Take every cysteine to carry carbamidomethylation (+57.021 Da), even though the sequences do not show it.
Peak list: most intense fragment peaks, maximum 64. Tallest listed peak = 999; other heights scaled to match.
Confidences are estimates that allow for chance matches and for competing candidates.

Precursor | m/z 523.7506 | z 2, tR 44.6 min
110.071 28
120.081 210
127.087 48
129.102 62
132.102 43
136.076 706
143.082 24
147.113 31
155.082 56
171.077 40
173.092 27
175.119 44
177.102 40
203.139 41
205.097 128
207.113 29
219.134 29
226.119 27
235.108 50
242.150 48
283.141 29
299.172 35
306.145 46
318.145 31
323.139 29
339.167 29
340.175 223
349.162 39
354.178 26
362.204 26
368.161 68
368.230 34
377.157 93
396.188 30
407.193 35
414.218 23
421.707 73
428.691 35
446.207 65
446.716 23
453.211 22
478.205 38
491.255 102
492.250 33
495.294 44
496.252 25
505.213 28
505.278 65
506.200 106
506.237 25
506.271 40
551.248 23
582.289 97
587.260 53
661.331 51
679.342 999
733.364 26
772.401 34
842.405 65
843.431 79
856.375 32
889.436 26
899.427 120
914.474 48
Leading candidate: FGYPGYQSK, almost certain
Modified residues: none; Monoisotopic mass: 1045.4869 Da; Mass error: -0.2 ppm; Explained intensity: 63%; Cleavages seen: 6 of 8; Taxon: Homo sapiens; Measured neutral mass: 1045.487 Da; Residues whose order the peaks leave open: G5-Y6, Q7-S8
Fragment matches:
120.08: Imm-F
127.09: PG-CO internal
129.10: y1-H2O
136.08: Imm-Y
147.11: y1
155.08: PG internal
177.10: a2
205.10: b2
318.15: GYP internal
340.18: y6^2
362.20: y3
368.16: b3
421.71: y7^2
446.21: PGYQ internal
582.29: y5
661.33: y6-H2O
679.34: y6
842.41: y7
899.43: y8

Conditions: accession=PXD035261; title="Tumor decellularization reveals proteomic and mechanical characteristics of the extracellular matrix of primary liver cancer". The sample is from Homo sapiens. Protein digestion was performed with trypsin. Peptides were fragmented with HCD and the spectra were recorded on Orbitrap Fusion Lumos.